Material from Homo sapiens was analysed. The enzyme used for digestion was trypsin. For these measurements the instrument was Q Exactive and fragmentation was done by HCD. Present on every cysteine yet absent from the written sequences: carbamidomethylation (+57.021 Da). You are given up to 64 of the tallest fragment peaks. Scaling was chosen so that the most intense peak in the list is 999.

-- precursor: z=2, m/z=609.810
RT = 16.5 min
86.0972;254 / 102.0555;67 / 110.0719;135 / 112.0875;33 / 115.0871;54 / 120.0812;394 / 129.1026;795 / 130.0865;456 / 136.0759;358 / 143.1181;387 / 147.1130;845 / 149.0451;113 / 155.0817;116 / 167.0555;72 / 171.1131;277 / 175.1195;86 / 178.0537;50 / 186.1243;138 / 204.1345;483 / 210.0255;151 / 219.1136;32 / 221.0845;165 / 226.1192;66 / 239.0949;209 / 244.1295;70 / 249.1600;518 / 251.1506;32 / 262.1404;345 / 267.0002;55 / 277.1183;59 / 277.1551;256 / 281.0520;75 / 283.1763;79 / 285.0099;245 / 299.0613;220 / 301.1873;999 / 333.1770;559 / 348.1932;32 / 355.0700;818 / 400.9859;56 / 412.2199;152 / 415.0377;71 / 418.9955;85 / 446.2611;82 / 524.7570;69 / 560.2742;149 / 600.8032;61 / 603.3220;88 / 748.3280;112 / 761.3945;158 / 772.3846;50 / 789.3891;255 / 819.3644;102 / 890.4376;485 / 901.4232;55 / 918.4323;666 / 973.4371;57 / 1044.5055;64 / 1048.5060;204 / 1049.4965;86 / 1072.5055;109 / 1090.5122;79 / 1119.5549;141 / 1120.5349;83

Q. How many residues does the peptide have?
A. A total of 11 residues.

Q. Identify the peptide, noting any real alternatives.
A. VAFERGEEPGK
Estimated probability: 0.99

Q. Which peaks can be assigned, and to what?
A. 102.0555 imm(E), 112.0875 imm(R-NH3), 120.0812 imm(F), 129.1026 y1-H2O, 130.0865 y1-NH3, 143.1181 a2, 147.1130 y1, 155.0817 internal PG, 171.1131 b2, 186.1243 y2-H2O, 204.1345 y2, 219.1136 internal AF, 277.1183 internal FE, 283.1763 y3-H2O, 301.1873 y3, 412.2199 y4-H2O, 524.7570 y9^2, 560.2742 y10^2, 600.8032 parent-H2O^2, 603.3220 b5, 761.3945 a7, 789.3891 b7, 890.4376 a8, 918.4323 b8, 1044.5055 a10, 1048.5060 y9, 1072.5055 b10

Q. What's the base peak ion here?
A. That peak, m/z 301.1873, is y3: the last 3 residues (PGK), charge 1+.

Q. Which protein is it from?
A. ATP-dependent RNA helicase A (DHX9, Q08211), residues 457 to 467.

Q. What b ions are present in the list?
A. b2, b5, b7, b8 and b10.